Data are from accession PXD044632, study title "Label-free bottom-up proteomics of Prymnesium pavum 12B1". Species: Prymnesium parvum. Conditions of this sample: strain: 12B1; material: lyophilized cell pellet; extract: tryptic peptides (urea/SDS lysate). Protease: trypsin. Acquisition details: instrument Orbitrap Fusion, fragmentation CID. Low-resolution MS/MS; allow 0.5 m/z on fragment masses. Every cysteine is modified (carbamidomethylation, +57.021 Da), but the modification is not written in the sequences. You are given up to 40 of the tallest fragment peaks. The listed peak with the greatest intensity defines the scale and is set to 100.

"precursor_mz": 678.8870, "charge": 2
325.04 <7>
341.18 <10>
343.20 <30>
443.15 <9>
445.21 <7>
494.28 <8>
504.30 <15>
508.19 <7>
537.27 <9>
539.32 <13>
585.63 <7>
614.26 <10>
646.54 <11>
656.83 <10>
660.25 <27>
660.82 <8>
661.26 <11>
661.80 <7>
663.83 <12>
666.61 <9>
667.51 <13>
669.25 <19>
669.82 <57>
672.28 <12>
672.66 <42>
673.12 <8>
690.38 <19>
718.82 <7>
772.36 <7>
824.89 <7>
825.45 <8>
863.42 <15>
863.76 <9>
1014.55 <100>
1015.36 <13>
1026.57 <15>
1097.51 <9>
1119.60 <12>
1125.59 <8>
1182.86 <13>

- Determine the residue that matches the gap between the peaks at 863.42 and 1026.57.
  Difference 163.15, in line with tyrosine (Y) (residue mass 163.06).

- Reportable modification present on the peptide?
  No.

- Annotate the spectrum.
  494.28 is y4+, 690.38 is y6+ +PV, 1014.55 is y9+ +PVQ, 343.20 is b3+ +SVR, 539.32 is b5+ +PV, 667.51 is b6+ +Q, 863.42 is b8+ +PV, 1026.57 is b9+ +Y, 1125.59 is b10+ +V, 669.82 is precursor-H2O++, 1015.36 is y9+ 13C

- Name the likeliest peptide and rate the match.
  1. SVRPVQPVYVGR (99%)

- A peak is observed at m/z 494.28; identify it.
  m/z 494.28 = y4+; the last 4 residues (YVGR), charge 1+.

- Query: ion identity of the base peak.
  The peak at m/z 1014.55 is y9+: the last 9 residues (PVQPVYVGR), charge 1+.

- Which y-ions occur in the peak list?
  y4, y6 and y9.

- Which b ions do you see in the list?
  b3, b5, b6, b8, b9 and b10.